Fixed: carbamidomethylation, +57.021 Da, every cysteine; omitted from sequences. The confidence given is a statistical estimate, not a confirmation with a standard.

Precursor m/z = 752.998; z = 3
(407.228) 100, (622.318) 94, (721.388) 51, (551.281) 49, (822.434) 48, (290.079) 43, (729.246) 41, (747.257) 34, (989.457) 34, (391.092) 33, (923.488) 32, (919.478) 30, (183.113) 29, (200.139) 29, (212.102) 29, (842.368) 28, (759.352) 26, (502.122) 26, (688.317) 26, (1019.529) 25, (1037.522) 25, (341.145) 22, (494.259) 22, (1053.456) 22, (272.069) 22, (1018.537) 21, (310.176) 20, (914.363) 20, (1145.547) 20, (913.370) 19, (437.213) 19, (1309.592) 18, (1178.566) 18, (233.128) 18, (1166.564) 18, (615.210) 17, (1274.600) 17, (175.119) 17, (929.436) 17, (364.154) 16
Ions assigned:
200.139 → a2
272.069 → int EC-H2O
290.079 → int EC
310.176 → y2
391.092 → int CDD
407.228 → y3
494.259 → y4
551.281 → y5
615.210 → b5-NH3
622.318 → y6
721.388 → y7
729.246 → b6-H2O
747.257 → b6
822.434 → y8
913.370 → b8-H2O
914.363 → b8-NH3
923.488 → y9
1037.522 → y10
1166.564 → y11
Assignment: QVECDDLACENTTVAGSPYK - secure, 99%
Formula: C92H145N25O37S2
Calculated monoisotopic mass: 2255.9675 Da
Explained intensity: 60%
Bonds covered: 11 of 19
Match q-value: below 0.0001
Taxon: Mytilus edulis
Order taken from the database: Q1-D6, L7-C9, Y19-K20

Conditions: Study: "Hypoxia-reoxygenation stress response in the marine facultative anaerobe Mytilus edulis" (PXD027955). organism=Mytilus edulis. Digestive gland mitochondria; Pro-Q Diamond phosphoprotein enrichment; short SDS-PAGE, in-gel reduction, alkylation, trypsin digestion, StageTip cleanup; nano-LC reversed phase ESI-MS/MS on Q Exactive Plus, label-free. The sample: material: digestive gland mitochondria; extract: phosphoprotein enrichment; treatment: normoxic control. Protease used: trypsin.